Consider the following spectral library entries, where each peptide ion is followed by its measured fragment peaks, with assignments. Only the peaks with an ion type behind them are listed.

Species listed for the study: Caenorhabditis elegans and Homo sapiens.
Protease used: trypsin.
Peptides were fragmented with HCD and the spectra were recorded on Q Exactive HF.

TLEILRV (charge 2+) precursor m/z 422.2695
	72.081 <106> [V immonium]
	74.061 <84> [a1+]
	84.045 <57> [E-H2O immonium]
	86.097 <379> [L/I immonium]
	102.055 <28> [E immonium]
	187.144 <999> [a2+]
	197.129 <25> [b2-H2O+]
	215.139 <178> [b2+]
	243.133 <54> [internal LE]
	257.160 <29> [y2-NH3+]
	274.187 <26> [y2+]
	370.243 <23> [y3-NH3+]
	387.273 <51> [y3+]
	500.357 <152> [y4+]
	512.318 <33> [internal EILR]
	611.386 <32> [y5-H2O+]
	629.398 <401> [y5+]
	742.481 <24> [y6+]
Assignment confidence: firm

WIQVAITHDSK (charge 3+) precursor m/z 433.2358
	101.071 <199> [Q immonium]
	110.072 <659> [H immonium]
	129.102 <635> [y1-H2O+]
	130.087 <318> [y1-NH3+]
	147.113 <730> [y1+]
	159.092 <999> [W immonium]
	234.145 <435> [y2+]
	235.108 <788> [y4-NH3++]
	272.176 <745> [a2+]
	349.172 <215> [y3+]
	354.139 <198> [internal THD]
	486.229 <265> [y4+]
	587.279 <454> [y5+]
	771.406 <320> [y7+]
Assignment confidence: firm